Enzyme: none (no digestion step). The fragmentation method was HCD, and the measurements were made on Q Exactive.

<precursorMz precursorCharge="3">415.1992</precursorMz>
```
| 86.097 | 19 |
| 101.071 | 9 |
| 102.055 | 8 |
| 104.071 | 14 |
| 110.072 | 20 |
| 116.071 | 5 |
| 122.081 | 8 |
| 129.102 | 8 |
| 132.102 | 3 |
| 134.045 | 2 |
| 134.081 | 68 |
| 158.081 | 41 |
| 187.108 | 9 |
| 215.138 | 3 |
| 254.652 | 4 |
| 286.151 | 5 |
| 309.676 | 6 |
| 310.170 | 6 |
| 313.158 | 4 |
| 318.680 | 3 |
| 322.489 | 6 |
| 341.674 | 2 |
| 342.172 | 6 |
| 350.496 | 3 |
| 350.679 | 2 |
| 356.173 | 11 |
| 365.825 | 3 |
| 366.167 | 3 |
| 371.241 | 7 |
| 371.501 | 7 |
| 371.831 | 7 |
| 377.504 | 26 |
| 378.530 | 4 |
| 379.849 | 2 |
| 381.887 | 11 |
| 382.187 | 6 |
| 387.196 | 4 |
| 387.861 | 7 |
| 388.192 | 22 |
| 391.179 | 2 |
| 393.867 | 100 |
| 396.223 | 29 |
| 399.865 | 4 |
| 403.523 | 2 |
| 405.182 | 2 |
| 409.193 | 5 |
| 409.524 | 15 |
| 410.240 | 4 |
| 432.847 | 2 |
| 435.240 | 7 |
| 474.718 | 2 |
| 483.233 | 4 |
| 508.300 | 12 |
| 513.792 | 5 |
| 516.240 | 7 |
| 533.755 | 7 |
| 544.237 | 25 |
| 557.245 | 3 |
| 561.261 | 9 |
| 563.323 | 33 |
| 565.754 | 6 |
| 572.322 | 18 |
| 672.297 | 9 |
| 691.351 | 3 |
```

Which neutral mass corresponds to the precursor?
1242.576 Da. Working: subtract the proton mass 1.00728 from the m/z, then multiply by 3.

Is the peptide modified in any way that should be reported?
Yes: oxidation on M8.

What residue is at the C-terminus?
That is leucine or isoleucine (L/I).

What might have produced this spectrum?
REEEQHRM(ox)L - 0.99

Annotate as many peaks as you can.
parent-CH4SO^3 = 393.867, b4 = 544.237, immonium H = 110.072, immonium L/I = 86.097, parent-NH3^3 = 409.524, y4-CH4SO = 508.300, immonium Q = 101.071, b5 = 672.297, immonium E = 102.055, y3-CH4SO = 371.241, y3 = 435.240, a4 = 516.240, y5-NH3^2 = 342.172, b2 = 286.151, parent-H2O^3 = 409.193, b7^2 = 483.233, a3 = 387.196, y5-CH4SO^2 = 318.680, y2-CH4SO = 215.138, y1 = 132.102, b7-NH3^2 = 474.718, y5^2 = 350.679, b6^2 = 405.182